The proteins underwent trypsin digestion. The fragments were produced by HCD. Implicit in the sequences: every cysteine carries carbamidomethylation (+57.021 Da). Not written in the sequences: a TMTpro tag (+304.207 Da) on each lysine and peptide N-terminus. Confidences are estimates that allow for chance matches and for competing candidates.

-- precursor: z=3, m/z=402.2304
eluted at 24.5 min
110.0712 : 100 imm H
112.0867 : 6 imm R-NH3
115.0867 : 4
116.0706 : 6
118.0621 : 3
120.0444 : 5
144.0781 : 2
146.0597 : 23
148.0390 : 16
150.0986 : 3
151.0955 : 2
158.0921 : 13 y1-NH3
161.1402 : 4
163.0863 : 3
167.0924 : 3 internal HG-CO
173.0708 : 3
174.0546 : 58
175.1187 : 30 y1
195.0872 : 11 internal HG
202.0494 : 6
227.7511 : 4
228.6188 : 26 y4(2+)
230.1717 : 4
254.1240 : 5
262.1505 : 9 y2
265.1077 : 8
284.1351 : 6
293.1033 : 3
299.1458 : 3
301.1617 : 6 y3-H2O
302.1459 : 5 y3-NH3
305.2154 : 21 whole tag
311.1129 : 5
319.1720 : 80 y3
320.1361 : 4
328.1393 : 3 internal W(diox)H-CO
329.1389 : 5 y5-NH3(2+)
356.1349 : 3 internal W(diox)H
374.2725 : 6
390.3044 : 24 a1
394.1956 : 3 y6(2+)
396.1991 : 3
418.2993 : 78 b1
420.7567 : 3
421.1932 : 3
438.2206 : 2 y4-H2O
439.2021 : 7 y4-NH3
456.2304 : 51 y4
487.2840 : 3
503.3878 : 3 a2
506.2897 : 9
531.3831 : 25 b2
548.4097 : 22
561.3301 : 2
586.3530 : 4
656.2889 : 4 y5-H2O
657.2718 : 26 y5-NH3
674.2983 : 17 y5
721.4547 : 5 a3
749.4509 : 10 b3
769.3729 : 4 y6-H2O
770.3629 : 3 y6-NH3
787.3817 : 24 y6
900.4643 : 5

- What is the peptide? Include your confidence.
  {"LLW(diox)HGSR": "90%"}